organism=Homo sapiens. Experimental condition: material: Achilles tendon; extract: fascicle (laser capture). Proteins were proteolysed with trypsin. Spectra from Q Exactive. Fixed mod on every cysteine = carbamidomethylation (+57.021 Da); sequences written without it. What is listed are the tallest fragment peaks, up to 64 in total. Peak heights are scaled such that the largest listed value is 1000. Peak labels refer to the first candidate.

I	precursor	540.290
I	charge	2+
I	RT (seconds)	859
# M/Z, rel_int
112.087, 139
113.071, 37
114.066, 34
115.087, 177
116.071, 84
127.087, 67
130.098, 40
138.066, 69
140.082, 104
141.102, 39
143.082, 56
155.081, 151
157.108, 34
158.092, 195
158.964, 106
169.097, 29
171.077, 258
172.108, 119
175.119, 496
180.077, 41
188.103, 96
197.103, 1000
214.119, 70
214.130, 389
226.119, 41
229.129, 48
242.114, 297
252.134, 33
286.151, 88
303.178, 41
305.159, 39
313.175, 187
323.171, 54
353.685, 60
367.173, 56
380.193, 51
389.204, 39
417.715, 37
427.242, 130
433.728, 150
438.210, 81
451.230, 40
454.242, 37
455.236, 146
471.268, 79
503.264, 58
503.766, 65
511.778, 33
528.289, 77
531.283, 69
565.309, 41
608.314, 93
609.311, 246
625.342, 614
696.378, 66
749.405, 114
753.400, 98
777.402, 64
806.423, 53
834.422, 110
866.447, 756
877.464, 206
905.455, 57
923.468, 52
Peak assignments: 197.10 b2-NH3 | 866.45 y10 | 625.34 y7 | 175.12 y1 | 214.13 b2 | 242.11 internal P[Oxidation]GA | 171.08 internal P[Oxidation]G | 609.31 b7 | 877.46 a11 | 158.09 y1-NH3 | 313.18 y7++ | 155.08 internal PG | 433.73 y10++ | 455.24 b5 | 112.09 Imm-R-NH3 | 427.24 a5 | 749.41 a9 | 834.42 b10 | 753.40 y9 | 608.31 y7-NH3 | 286.15 y3-NH3 | 438.21 b5-NH3 | 471.27 y5 | 528.29 y6 | 531.28 prec-H2O++ | 127.09 internal PG-CO | 696.38 y8 | 503.77 y11-NH3++ M+1 | 777.40 b9 | 353.69 b8++ | 503.26 y11-NH3++ | 905.46 b11 | 143.08 internal P[Oxidation]G-CO | 367.17 b4-NH3 | 323.17 internal APGP | 806.42 a10 | 380.19 internal PGPAG | 229.13 y2-NH3 | 303.18 y3 | 226.12 internal GAP | 451.23 internal PGPAGA | 389.20 b9++ | 305.16 b7++ | 141.10 internal AP-CO | 417.72 b10++ | 454.24 y5-NH3 | 157.11 y1-H2O | 511.78 y11++ | 252.13 internal PGP | 169.10 internal AP
First choice: GRP[Oxidation]GAPGPAGAR
Match confidence: fairly high, 90%
Not ruled out: none in contention
Mods: oxidation on P3
Elemental formula: C44H74N18O14
Calculated mass: 1078.5632 Da
Bond coverage: 11 of 11
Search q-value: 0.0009
Source protein: Collagen alpha-1(I) chain (COL1A1, P02452)
Location: 311-322
Organism: Homo sapiens
Order not fixed by the main ion series: none